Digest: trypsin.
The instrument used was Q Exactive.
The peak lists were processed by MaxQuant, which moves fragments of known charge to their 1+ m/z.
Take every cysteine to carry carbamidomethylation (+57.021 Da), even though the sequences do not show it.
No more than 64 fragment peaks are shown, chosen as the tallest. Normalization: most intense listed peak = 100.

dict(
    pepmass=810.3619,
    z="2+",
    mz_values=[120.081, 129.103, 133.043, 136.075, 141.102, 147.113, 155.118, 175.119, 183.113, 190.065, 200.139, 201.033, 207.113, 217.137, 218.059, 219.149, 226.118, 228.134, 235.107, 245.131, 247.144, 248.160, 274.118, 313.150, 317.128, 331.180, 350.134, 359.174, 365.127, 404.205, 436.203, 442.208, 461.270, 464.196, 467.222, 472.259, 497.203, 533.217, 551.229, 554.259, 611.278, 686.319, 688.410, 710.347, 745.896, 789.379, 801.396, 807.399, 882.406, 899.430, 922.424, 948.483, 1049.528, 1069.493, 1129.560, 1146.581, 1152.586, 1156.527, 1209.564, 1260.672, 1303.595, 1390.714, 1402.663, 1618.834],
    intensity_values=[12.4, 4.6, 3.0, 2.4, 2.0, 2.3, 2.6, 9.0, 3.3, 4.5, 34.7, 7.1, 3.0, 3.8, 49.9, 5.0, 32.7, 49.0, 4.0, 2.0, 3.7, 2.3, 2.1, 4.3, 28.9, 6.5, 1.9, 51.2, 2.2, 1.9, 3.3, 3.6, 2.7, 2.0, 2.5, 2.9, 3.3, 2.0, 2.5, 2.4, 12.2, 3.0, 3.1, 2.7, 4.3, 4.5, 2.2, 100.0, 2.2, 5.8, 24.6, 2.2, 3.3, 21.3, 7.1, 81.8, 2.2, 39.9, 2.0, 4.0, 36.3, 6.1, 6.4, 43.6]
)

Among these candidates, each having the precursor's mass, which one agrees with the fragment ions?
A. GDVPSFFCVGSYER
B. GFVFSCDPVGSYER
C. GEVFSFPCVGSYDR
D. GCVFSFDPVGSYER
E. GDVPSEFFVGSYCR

Best fit: D
Counting the matched b and y ions gives 5 for A, 8 for B, 1 for C, 16 for D and 1 for E.

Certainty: secure
Peak labels:
- 120.081: imm(F)
- 133.043: imm(C(cam))
- 136.075: imm(Y)
- 175.119: y1
- 190.065: a2
- 207.113: internal FS-28
- 218.059: b2
- 219.149: internal VF-28
- 235.107: internal FS
- 247.144: internal VF
- 317.128: b3
- 350.134: internal SFD
- 404.205: y7^2+
- 436.203: a4
- 464.196: b4
- 467.222: y3
- 497.203: internal FSFD
- 533.217: b5-18
- 551.229: b5
- 554.259: y4
- 611.278: y5
- 710.347: y6
- 807.399: y7
- 922.424: y8
- 1069.493: y9
- 1156.527: y10
- 1303.595: y11
- 1402.663: y12